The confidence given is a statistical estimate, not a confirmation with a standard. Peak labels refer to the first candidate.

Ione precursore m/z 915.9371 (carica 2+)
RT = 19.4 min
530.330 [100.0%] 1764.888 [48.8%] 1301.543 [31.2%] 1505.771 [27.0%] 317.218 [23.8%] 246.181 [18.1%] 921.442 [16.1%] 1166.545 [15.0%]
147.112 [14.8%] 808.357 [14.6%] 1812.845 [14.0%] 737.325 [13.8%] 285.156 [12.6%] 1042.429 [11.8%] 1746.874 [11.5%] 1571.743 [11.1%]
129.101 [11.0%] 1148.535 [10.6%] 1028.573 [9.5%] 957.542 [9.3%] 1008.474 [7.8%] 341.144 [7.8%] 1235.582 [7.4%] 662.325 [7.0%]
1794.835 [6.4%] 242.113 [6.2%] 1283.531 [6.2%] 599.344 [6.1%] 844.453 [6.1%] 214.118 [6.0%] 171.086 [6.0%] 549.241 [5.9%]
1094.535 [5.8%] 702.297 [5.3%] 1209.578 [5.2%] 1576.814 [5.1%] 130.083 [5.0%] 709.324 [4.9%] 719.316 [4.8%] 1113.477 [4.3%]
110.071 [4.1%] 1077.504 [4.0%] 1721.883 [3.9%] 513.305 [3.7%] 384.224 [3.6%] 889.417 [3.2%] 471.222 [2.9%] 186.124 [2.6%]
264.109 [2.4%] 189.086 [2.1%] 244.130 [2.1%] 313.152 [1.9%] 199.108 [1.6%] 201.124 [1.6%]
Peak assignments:
147.112	y1
246.181	y2
317.218	y3
530.330	y5
1571.743	y15
189.086	b2
737.325	b7
808.357	b8
921.442	b9
1008.474	b10
1301.543	b13
129.101	y1-H2O
513.305	y5-NH3
242.113	b3-H2O
719.316	b7-H2O
1283.531	b13-H2O
709.324	a7
186.124	internal NV-CO
201.124	internal LS
214.118	internal NV
285.156	internal NVA
341.144	internal PEN
384.224	internal NVAV
549.241	internal PENHA
662.325	internal PENHAL
110.071	Imm-H
Possible peptides:
1) STAPENHALSAAC[+47.9847]NVAVK: 0.85
Monoisotopic mass: 1829.8578 Da; Mass error: +1.0 ppm; Share of listed intensity explained: 59%; Backbone bonds with an ion: 10 of 17; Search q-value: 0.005; Measured neutral mass: 1829.860 Da; Order taken from the database: S1-T2, P4-H7, A11-C13, N14-V15

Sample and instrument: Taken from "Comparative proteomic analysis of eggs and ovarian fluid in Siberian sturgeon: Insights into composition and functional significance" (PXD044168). Sample organism: Acipenser baerii. Digestion enzyme: trypsin. Mass spectrometer: Orbitrap Exploris 480.